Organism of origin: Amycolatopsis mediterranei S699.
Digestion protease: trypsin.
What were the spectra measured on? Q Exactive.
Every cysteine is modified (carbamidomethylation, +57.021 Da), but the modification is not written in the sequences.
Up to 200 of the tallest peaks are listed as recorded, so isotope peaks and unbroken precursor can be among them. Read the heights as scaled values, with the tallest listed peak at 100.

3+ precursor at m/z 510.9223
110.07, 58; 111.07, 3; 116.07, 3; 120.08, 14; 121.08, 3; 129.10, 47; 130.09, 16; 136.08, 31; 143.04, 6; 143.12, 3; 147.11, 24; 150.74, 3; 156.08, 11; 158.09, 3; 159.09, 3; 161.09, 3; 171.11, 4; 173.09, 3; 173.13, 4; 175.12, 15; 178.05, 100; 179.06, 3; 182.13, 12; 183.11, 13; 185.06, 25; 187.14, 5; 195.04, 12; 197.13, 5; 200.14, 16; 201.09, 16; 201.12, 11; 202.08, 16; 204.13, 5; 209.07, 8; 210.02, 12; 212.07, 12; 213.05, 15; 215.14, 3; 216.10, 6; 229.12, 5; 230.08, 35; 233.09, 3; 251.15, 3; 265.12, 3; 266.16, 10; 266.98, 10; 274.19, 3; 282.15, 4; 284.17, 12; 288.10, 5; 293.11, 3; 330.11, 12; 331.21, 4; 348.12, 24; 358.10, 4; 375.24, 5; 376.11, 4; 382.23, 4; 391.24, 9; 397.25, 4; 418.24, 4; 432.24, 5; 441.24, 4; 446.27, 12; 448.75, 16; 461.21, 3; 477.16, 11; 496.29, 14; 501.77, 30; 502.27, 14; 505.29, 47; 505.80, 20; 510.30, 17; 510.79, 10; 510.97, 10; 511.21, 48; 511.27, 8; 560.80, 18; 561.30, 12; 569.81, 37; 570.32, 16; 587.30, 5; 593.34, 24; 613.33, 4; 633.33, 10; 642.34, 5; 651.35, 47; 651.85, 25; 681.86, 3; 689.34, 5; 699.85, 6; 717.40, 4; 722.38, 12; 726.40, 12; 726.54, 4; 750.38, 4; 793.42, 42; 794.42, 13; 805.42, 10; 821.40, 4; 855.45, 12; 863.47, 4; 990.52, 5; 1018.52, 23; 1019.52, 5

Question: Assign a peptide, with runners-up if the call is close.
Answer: DNYEIDREVLHK, 99%

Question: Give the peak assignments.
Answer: 147.11 is y1, 284.17 is y2, 397.25 is y3, 391.24 is y6²⁺, 448.75 is y7²⁺, 505.29 is y8²⁺, 569.81 is y9²⁺, 651.35 is y10²⁺, 230.08 is b2, 129.10 is y1-H2O, 130.09 is y1-NH3, 266.16 is y2-H2O, 382.23 is y6-H2O²⁺, 496.29 is y8-H2O²⁺, 560.80 is y9-H2O²⁺, 642.34 is y10-H2O²⁺, 699.85 is y11-NH3²⁺, 212.07 is b2-H2O, 213.05 is b2-NH3, 376.11 is b3-NH3, 202.08 is a2, 110.07 is immonium H, 136.08 is immonium Y, 111.07 is immonium H iso1, 505.80 is y8²⁺ iso1, 561.30 is y9-H2O²⁺ iso1, 570.32 is y9²⁺ iso1, 651.85 is y10²⁺ iso1

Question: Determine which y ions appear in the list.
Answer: y1, y2, y3, y6, y7, y8, y9 and y10.

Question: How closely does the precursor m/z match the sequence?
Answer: Expected m/z 510.9231; deviation -1.5 ppm.